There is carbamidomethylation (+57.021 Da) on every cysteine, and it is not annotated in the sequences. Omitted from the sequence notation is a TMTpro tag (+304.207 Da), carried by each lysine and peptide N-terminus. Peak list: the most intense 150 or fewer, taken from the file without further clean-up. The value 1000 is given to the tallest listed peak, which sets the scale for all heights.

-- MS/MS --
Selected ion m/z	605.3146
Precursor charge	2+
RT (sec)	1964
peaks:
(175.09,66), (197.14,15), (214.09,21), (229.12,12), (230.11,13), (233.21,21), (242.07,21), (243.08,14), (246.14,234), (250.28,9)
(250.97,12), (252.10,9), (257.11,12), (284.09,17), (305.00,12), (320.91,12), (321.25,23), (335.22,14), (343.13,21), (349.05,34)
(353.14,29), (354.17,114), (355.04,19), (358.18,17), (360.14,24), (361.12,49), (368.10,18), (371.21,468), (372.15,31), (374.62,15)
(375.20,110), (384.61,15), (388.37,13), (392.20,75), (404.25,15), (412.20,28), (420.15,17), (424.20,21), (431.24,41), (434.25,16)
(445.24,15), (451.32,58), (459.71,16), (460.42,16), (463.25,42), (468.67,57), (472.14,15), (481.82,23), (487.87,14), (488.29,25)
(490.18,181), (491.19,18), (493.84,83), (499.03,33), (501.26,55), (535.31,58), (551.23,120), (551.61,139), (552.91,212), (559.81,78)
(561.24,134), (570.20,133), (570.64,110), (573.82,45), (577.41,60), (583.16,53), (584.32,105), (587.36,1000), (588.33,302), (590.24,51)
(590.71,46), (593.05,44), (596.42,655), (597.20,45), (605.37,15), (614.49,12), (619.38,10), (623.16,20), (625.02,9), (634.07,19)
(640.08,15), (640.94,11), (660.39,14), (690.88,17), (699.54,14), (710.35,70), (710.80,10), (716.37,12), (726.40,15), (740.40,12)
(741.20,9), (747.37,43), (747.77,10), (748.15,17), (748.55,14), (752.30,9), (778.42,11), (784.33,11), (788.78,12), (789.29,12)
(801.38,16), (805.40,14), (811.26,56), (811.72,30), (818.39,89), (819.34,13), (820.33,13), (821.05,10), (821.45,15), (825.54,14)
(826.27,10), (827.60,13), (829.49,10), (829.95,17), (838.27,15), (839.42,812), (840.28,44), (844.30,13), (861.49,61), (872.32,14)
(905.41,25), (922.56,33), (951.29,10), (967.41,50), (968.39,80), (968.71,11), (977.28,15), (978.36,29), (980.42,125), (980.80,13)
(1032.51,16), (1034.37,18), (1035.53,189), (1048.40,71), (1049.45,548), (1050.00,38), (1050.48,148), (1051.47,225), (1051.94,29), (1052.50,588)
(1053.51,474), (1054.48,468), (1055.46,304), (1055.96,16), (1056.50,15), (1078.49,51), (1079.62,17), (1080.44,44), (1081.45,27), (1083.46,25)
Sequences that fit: {"SASCEPVR": "95%"}
PTMs: only the fixed ones | Molecular formula: C43[13C]7H85N13[15N]2O17S | Theoretical neutral mass: 1208.6144 Da | Error: +0.2 ppm | Explained intensity: 24% | Cleavages seen: 5 of 7 | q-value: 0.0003 | Protein: SGNH hydrolase family (KY5_3276, A0A291QA27) | Taxon: Streptomyces formicae | Measured neutral mass: 1208.615 Da | Order not fixed by the main ion series: S3-C4, P6-V7
Peak annotations:
175.09: y(1)
354.17: y(3)-NH3
355.04: y(3)-NH3 13C
371.21: y(3)
372.15: y(3) 13C
392.20: b(1)
463.25: b(2)
596.42: parent-H2O++
710.35: b(4)
747.37: y(6)
818.39: y(7)
819.34: y(7) 13C
839.42: b(5)
840.28: b(5) 13C
1035.53: b(7)

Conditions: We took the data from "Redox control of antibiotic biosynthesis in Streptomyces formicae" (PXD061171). This sample is of Streptomyces formicae origin. Proteins were subjected to digestion with trypsin. Data were collected with CID fragmentation on Orbitrap Eclipse. Fragment tolerance: 0.5 m/z.